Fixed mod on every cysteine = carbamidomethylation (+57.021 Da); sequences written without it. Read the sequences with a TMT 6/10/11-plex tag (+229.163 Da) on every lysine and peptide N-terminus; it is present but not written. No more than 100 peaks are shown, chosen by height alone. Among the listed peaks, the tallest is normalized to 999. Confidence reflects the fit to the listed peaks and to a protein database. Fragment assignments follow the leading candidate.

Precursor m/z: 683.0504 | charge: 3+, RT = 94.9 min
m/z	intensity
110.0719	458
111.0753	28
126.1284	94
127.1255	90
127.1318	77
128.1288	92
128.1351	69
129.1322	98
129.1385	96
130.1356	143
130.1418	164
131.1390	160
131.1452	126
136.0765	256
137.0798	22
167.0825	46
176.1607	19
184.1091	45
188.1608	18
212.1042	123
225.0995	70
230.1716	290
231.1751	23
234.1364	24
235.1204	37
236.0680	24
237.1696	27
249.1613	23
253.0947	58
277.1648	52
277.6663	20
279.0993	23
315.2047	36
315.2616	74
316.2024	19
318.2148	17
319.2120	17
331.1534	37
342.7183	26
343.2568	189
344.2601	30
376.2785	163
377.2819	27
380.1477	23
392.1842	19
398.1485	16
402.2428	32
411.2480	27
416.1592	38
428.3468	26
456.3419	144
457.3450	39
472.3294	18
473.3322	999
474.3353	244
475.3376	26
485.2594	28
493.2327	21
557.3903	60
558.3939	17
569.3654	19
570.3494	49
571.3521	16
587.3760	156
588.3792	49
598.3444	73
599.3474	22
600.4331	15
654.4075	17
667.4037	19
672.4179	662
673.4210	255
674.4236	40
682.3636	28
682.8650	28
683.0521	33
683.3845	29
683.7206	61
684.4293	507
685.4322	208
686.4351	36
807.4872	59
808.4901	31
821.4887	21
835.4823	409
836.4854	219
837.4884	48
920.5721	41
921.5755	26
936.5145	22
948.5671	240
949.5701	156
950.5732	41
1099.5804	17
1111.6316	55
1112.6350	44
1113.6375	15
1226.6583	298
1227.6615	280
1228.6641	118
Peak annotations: 376.2785 is y1+ +K, 473.3322 is y2+ +P, 237.1696 is y2++, 587.3760 is y3+ +N, 342.7183 is y4++ +P, 821.4887 is y5+ +H, 411.2480 is y5++, 936.5145 is y6+ +D, 1099.5804 is y7+ +Y, 343.2568 is b1+ +L, 456.3419 is b2+ +I, 557.3903 is b3+ +T, 672.4179 is b4+ +D, 835.4823 is b5+ +Y, 948.5671 is b6+ +L, 1111.6316 is b7+ +Y, 1226.6583 is b8+ +D, 569.3654 is y3-H2O+, 570.3494 is y3-NH3+, 667.4037 is y4-NH3+, 654.4075 is b4-H2O+, 315.2616 is a1+, 428.3468 is a2+, 807.4872 is a5+, 920.5721 is a6+, 683.0521 is prec+++, 184.1091 is internal PN-CO, 212.1042 is internal PN, 225.0995 is internal DH-CO, 235.1204 is internal HP, 253.0947 is internal DH, 279.0993 is internal DY, 380.1477 is internal TDY, 392.1842 is internal DYL, 416.1592 is internal YDH, 493.2327 is internal ITDY, 110.0719 is immonium H, 136.0765 is immonium Y, 230.1716 is tag ion, 126.1284 is tag reporter, 127.1255 is tag reporter, 127.1318 is tag reporter, 128.1288 is tag reporter, 128.1351 is tag reporter, 129.1322 is tag reporter, 129.1385 is tag reporter, 130.1356 is tag reporter, 130.1418 is tag reporter, 131.1390 is tag reporter, 131.1452 is tag reporter, 111.0753 is immonium H iso1, 137.0798 is immonium Y iso1, 231.1751 is tag ion iso1, 344.2601 is b1+ iso1, 377.2819 is y1+ iso1, 457.3450 is b2+ iso1, 474.3353 is y2+ iso1, 475.3376 is y2+ iso2, 558.3939 is b3+ iso1, 571.3521 is y3-NH3+ iso1, 588.3792 is y3+ iso1, 673.4210 is b4+ iso1, 674.4236 is b4+ iso2, 683.3845 is prec+++ iso1, 683.7206 is prec+++ iso2, 808.4901 is a5+ iso1, 836.4854 is b5+ iso1, 837.4884 is b5+ iso2, 921.5755 is a6+ iso1, 949.5701 is b6+ iso1, 950.5732 is b6+ iso2, 1112.6350 is b7+ iso1, 1113.6375 is b7+ iso2, 1227.6615 is b8+ iso1, 1228.6641 is b8+ iso2
First choice: LITDYLYDHPNPK (99%)
Chemical formula: C90[13C]8H149N19[15N]2O26; Calculated mass: 2046.1192 Da; Precursor error: +5.0 ppm; Stretches of unproven order: none

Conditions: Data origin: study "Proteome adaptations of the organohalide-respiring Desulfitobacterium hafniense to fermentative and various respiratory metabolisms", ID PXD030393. The sample was prepared from Desulfitobacterium hafniense DCB-2. Sample details: strain: DCB-2; material: cells; extract: OFF-Gel peptide fraction; fraction: 05. Digest: trypsin. Fragmentation: HCD; instrument: Orbitrap Fusion Lumos.